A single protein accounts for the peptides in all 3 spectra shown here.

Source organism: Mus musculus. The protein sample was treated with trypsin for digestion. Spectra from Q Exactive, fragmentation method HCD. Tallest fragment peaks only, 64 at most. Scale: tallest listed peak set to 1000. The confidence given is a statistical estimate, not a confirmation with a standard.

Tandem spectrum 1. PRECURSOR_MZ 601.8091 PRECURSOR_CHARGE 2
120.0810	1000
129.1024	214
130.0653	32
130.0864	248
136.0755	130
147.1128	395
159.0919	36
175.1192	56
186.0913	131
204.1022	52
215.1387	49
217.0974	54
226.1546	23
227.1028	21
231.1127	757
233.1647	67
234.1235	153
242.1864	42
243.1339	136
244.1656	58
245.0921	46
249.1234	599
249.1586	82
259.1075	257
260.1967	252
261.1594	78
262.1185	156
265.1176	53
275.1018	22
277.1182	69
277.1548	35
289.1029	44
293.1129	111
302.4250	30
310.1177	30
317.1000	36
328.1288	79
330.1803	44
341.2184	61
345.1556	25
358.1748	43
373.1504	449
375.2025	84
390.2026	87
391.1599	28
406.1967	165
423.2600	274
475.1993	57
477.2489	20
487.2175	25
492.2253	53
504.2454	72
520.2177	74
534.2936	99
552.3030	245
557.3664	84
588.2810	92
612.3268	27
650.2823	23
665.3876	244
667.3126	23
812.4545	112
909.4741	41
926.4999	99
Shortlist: {"EFNFLEYLK": "99%"}
Assigned peaks:
147.1128: y1
260.1967: y2
423.2600: y3
552.3030: y4
665.3876: y5
812.4545: y6
926.4999: y7
277.1182: b2
391.1599: b3
129.1024: y1-H2O
130.0864: y1-NH3
242.1864: y2-H2O
534.2936: y4-H2O
909.4741: y7-NH3
259.1075: b2-H2O
373.1504: b3-H2O
520.2177: b4-H2O
249.1234: a2
215.1387: internal-LE-CO
233.1647: internal-FL-CO
234.1235: internal-FN-CO
243.1339: internal-LE
249.1586: internal-YL-CO
261.1594: internal-FL
262.1185: internal-FN
265.1176: internal-EY-CO
275.1018: internal-EY-H2O
277.1548: internal-YL
293.1129: internal-EY
375.2025: internal-NFL
390.2026: internal-FLE
406.1967: internal-LEY
504.2454: internal-NFLE
120.0810: immonium F
136.0755: immonium Y

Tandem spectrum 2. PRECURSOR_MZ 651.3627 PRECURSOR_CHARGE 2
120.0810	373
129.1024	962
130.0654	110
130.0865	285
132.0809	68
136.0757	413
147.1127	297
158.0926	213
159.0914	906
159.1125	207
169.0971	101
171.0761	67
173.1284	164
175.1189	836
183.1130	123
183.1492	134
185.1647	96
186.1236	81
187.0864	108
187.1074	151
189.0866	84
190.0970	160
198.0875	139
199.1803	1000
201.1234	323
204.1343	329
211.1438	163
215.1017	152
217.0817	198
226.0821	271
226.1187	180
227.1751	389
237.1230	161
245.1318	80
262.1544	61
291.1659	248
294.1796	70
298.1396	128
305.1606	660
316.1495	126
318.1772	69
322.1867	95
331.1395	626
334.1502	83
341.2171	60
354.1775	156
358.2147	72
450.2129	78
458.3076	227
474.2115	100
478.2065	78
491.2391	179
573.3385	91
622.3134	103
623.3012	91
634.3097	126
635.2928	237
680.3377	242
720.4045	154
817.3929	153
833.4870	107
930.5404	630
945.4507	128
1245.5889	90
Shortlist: {"QDKPLFDAVIR": "99%"}
Assigned peaks:
175.1189: y1
458.3076: y4
573.3385: y5
720.4045: y6
833.4870: y7
930.5404: y8
158.0926: y1-NH3
226.0821: b2-H2O
354.1775: b3-H2O
358.2147: internal-PLF
120.0810: immonium F
Probable second peptide in the scan: IIVDTYGGWGAHGGGAFSGK/3 at m/z 650.66, with y1 147.1127, y2 204.1343, b2 227.1751, y3 291.1659, y8 680.3377, y9 817.3929, y11 945.4507

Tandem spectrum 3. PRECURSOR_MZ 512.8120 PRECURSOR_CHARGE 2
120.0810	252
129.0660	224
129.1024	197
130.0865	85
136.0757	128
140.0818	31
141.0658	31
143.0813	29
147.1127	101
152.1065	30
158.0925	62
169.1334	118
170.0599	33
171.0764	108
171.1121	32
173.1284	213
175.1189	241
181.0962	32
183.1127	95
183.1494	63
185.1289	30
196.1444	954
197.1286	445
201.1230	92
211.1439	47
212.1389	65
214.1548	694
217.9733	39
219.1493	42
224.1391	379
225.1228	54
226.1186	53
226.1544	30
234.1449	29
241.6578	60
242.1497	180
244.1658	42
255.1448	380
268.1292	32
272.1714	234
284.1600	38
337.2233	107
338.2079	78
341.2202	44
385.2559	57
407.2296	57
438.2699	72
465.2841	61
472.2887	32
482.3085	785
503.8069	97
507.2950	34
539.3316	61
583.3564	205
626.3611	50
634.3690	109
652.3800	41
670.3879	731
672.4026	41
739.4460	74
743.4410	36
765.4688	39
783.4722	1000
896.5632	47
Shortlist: {"QILSTPLPR": "99%"}
Assigned peaks:
175.1189: y1
272.1714: y2
385.2559: y3
482.3085: y4
241.6578: y4 2+
583.3564: y5
670.3879: y6
783.4722: y7
896.5632: y8
242.1497: b2
158.0925: y1-NH3
255.1448: y2-NH3
465.2841: y4-NH3
652.3800: y6-H2O
765.4688: y7-H2O
224.1391: b2-H2O
225.1228: b2-NH3
337.2233: b3-H2O
338.2079: b3-NH3
214.1548: a2
503.8069: precursor-H2O 2+
173.1284: internal-LS-CO
183.1127: internal-LS-H2O
183.1494: internal-PL-CO
201.1230: internal-LS
211.1439: internal-PL

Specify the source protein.
Protein timeless homolog (Timeless, Q9R1X4).

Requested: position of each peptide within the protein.
QDKPLFDAVIR (74-84), QILSTPLPR (644-652), EFNFLEYLK (682-690).

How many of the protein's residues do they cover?
29 of 1197 residues, which is 2%.